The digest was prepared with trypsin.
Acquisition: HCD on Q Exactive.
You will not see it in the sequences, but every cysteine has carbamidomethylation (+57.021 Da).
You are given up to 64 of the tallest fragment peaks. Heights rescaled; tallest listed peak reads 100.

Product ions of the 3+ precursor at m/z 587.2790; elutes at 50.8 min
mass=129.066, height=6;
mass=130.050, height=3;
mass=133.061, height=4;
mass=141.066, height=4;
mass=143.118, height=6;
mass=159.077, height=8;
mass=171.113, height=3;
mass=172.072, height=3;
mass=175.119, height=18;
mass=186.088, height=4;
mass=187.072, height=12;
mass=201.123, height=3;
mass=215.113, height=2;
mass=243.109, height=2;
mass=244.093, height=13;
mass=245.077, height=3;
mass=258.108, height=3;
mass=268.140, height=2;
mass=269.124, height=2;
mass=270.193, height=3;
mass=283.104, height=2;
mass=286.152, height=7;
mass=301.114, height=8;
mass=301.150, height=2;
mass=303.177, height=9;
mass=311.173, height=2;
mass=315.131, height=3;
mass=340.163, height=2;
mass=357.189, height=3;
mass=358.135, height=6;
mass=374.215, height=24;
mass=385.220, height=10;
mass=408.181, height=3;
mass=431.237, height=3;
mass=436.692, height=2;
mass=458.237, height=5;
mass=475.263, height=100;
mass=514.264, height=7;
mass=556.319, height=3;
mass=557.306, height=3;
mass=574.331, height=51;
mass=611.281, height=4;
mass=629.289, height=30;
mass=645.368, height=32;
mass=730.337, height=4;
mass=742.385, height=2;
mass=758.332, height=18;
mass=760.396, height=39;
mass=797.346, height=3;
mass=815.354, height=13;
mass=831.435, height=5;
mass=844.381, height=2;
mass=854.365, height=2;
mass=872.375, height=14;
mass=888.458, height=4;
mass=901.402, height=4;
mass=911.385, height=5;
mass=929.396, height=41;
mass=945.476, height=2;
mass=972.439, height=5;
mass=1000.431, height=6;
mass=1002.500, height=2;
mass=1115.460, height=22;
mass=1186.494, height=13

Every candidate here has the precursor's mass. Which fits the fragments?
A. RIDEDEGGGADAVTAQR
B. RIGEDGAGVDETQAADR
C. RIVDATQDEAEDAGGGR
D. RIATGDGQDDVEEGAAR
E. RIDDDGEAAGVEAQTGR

Selected: A, RIDEDEGGGADAVTAQR.

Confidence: almost certain
Assigned peaks:
475.26 y_4
574.33 y_5
929.40 b_9
760.40 y_7
645.37 y_6
629.29 b_5
374.22 y_3
1115.46 b_11
758.33 b_6
175.12 y_1
872.38 b_8
1186.49 b_12
244.09 internal EGG
815.35 b_7
187.07 internal EG
385.22 b_3
303.18 y_2
159.08 internal EG-CO
301.11 internal EGGG
514.26 b_4
286.15 y_2-NH3
1000.43 b_10
143.12 internal AV-CO
129.07 internal GA
831.44 y_8
911.39 b_9-H2O
972.44 a_10
458.24 y_4-NH3
730.34 a_6
888.46 y_9
186.09 internal GGA
611.28 b_5-H2O
901.40 a_9
357.19 y_3-NH3
172.07 internal GGG
270.19 b_2
258.11 internal ADA
245.08 internal DE
797.35 b_7-H2O
408.18 b_7 2+
556.32 y_5-H2O
171.11 internal AV
201.12 internal VT
315.13 internal GADA
557.31 y_5-NH3
742.39 y_7-H2O
945.48 y_10
844.38 a_8
1002.50 y_11
854.37 b_8-H2O
436.69 b_8 2+
243.11 internal GGGA
301.15 internal TAQ